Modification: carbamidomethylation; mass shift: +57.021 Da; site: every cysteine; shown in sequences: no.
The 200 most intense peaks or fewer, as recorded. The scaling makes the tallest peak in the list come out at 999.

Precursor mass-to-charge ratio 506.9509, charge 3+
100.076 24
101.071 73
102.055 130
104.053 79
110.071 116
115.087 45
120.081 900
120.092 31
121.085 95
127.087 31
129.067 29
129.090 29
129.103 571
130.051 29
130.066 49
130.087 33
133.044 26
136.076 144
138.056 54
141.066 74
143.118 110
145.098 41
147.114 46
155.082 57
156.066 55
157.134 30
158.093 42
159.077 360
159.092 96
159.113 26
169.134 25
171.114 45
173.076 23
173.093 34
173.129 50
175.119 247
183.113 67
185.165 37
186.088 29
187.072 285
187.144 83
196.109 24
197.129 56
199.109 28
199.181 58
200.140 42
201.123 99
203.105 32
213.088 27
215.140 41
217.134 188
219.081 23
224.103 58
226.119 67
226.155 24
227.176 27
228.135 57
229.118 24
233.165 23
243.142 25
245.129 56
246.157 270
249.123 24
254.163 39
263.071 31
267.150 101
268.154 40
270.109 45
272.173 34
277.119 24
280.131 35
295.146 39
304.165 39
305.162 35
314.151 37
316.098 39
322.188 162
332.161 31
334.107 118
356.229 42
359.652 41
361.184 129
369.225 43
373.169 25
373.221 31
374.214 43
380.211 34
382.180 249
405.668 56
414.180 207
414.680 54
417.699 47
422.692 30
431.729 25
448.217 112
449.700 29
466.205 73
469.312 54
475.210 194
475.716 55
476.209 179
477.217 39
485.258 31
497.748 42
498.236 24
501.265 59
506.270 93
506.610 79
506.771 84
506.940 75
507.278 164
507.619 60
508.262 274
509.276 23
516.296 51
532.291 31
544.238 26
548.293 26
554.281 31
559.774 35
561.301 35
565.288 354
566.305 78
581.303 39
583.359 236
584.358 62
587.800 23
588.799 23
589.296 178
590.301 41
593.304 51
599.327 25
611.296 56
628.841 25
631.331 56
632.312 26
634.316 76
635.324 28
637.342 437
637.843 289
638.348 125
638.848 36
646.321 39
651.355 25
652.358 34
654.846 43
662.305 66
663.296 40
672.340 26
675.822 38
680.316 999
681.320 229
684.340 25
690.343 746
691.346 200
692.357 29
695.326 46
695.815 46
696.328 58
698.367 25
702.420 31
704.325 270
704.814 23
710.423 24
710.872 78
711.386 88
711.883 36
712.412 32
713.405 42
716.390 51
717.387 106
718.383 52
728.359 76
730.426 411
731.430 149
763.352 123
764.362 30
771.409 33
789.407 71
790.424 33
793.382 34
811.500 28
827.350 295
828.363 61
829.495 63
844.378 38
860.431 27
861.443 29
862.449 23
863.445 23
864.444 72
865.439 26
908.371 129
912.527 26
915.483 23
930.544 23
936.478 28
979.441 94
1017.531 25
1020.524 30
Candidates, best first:
1) KGVAINFVTLDDAR: 99%
Modified residues: none | Elemental formula: C67H111N19O21 | Calculated monoisotopic mass: 1517.8202 Da | Precursor error: +7.0 ppm | Matched intensity: 29% | Bonds covered: 9 of 13 | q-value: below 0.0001
Explained peaks: 175.119 (y1); 246.157 (y2); 361.184 (y3); 589.296 (y5); 690.343 (y6); 789.407 (y7); 936.478 (y8); 356.229 (b4); 469.312 (b5); 583.359 (b6); 730.426 (b7); 829.495 (b8); 930.544 (b9); 637.342 (b12^2+); 158.093 (y1-NH3); 226.155 (b5-H2O^2+); 712.412 (b7-H2O); 713.405 (b7-NH3); 912.527 (b9-H2O); 228.135 (internal GVA); 120.081 (Imm-F); 121.085 (Imm-F iso1); 584.358 (b6 iso1); 590.301 (y5 iso1); 637.843 (b12^2+ iso1); 638.348 (b12^2+ iso2); 638.848 (b12^2+ iso3); 691.346 (y6 iso1); 731.430 (b7 iso1)

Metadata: Experimental condition: material: tempeh; extract: SDS lysate, S-Trap tryptic peptides. Protease used: trypsin. Instrument and fragmentation method: Orbitrap Exploris 480, HCD.